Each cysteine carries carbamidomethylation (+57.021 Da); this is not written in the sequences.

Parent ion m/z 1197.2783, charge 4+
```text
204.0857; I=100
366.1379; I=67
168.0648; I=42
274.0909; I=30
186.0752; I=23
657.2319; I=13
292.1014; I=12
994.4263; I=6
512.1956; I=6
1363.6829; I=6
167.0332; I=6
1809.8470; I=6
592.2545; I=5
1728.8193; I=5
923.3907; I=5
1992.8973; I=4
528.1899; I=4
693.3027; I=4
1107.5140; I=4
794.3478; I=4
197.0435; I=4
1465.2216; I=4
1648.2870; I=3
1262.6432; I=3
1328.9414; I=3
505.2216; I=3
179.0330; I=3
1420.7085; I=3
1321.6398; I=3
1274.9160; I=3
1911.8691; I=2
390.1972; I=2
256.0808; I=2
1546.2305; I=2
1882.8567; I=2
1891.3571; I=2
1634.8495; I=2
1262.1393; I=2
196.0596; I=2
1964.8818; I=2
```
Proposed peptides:
1) ADDKFVN(+2262.81)VTIVTILAETTSDNEK (fairly confident, 90%)
Mods: an N-glycan of composition HexNAc5Hex5Fuc1NeuAc1 on N7; Elemental formula: C196H321N33O103; Mass error: -1.1 ppm; Share of listed intensity explained: 88%; Bond coverage: 11 of 22; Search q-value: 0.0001
Peak annotations:
m/z 168.0648: HexNAc-2H2O
m/z 186.0752: HexNAc-H2O
m/z 204.0857: HexNAc
m/z 274.0909: NeuAc-H2O
m/z 292.1014: NeuAc
m/z 366.1379: HexHexNAc
m/z 390.1972: y(3)
m/z 505.2216: y(4)
m/z 512.1956: HexHexNAcFuc
m/z 528.1899: Hex2HexNAc
m/z 592.2545: y(5)
m/z 657.2319: HexHexNAcNeuAc
m/z 693.3027: y(6)
m/z 794.3478: y(7)
m/z 923.3907: y(8)
m/z 994.4263: y(9)
m/z 1107.5140: y(10)
m/z 1262.1393: Y0++
m/z 1262.6432: Y0++ isotope
m/z 1321.6398: y(12)
m/z 1363.6829: Y1++
m/z 1420.7085: y(13)
m/z 1465.2216: Y2++
m/z 1546.2305: Y3++
m/z 1634.8495: y(15)

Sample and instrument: Cleavage enzyme: trypsin. Dissociation method: HCD.